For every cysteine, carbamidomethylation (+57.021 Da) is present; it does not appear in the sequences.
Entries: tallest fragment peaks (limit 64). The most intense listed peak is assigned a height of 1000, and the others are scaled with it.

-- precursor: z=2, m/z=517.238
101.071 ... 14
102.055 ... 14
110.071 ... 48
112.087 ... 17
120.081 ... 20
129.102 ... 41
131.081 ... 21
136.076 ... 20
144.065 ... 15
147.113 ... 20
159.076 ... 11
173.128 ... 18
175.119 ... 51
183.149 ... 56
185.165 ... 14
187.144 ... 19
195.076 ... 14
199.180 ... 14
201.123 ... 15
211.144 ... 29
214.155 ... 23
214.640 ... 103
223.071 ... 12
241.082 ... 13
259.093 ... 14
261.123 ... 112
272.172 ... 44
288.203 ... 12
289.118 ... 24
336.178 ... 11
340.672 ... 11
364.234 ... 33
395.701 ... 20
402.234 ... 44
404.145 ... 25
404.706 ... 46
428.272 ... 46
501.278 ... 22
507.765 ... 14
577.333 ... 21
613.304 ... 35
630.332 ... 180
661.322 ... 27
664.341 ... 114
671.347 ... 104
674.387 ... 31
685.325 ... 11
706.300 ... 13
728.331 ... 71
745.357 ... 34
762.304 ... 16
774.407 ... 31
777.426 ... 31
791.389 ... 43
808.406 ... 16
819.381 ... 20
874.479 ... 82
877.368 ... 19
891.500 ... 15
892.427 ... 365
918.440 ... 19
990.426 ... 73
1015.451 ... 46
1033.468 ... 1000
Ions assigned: y1 +R = 175.119, y2 +P = 272.172, y3 +R = 428.272, y5 +SD = 630.332, y6 +D = 745.357, y7 +F = 892.427, b2 +[+26.0157]-DF = 289.118, b3 +D = 404.145, b6 +SDR = 762.304, y5-NH3 = 613.304, y6-NH3 = 728.331, a2 = 261.123, parent = 1033.468, imm. R-NH3 = 112.087, imm. F = 120.081
Putative peptide: [+26.0157]-DFDSDRPR - good, 85%; else something unlisted - speculative, 15%
Modified residues: an acetaldehyde adduct on the N-terminus; Theoretical neutral mass: 1032.4625 Da; Bonds covered: 6 of 7

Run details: Material from Nicotiana benthamiana was analysed. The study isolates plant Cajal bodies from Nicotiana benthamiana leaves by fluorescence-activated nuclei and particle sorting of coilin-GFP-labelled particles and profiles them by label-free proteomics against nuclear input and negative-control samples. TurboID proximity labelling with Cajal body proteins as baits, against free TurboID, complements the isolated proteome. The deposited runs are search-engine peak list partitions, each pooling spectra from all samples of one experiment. Sample conditions: material: leaf nuclear fractions and isolated Cajal bodies; extract: fluorescence-activated sorted nuclei and particles, crosslink reversed; method: label-free, Orbitrap Exploris 480, top20 HCD; pooled peak list. Digested with trypsin. Note that fragments of known charge are reported as if singly charged.